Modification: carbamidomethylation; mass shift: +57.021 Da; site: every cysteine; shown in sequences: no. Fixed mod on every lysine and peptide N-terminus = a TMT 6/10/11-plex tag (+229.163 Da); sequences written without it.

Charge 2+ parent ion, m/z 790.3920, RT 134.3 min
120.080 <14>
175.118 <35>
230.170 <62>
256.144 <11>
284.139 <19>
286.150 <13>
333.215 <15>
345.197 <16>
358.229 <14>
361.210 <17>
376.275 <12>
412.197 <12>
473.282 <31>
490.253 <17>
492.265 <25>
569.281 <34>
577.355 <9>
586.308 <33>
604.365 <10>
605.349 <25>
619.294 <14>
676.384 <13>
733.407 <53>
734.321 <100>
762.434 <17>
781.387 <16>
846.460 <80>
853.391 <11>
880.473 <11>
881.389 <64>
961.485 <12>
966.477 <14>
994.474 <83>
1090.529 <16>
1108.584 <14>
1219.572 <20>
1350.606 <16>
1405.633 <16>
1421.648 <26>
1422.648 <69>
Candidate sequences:
#1 MEEDFLPWQR: 0.99
Elemental formula: C69[13C]4H107N16[15N]O20S
Theoretical neutral mass: 1578.7704 Da
Mass error: -0.6 ppm
Matched intensity: 65%
Bonds covered: 7 of 9
Species: Felis catus
Order taken from the database: P7-Q9
Fragment matches:
120.080 <14> (immonium F)
175.118 <35> (y1)
230.170 <62> (tag ion)
256.144 <11> (internal PW-CO)
284.139 <19> (internal PW)
286.150 <13> (y2-NH3)
333.215 <15> (a1)
345.197 <16> (n/a)
358.229 <14> (n/a)
361.210 <17> (b1)
376.275 <12> (n/a)
412.197 <12> (internal PWQ)
473.282 <31> (n/a)
490.253 <17> (b2)
492.265 <25> (n/a)
569.281 <34> (y4-NH3)
577.355 <9> (n/a)
586.308 <33> (y4)
604.365 <10> (n/a)
605.349 <25> (n/a)
619.294 <14> (b3)
676.384 <13> (n/a)
733.407 <53> (n/a)
734.321 <100> (b4)
762.434 <17> (n/a)
781.387 <16> (parent-H2O^2)
846.460 <80> (y6)
853.391 <11> (a5)
880.473 <11> (n/a)
881.389 <64> (b5)
961.485 <12> (y7)
966.477 <14> (a6)
994.474 <83> (b6)
1090.529 <16> (y8)
1108.584 <14> (n/a)
1219.572 <20> (y9)
1350.606 <16> (n/a)
1405.633 <16> (n/a)
1421.648 <26> (n/a)
1422.648 <69> (n/a)

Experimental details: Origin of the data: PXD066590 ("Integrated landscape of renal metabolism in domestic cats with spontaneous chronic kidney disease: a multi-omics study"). In terms of species, the sample is from Felis catus. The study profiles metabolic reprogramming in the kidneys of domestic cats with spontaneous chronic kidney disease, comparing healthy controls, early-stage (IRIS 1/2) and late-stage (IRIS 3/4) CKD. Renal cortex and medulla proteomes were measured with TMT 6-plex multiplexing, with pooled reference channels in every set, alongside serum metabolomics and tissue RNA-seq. The sample: material: kidney cortex. Digested with trypsin. Acquired on Orbitrap Fusion Lumos.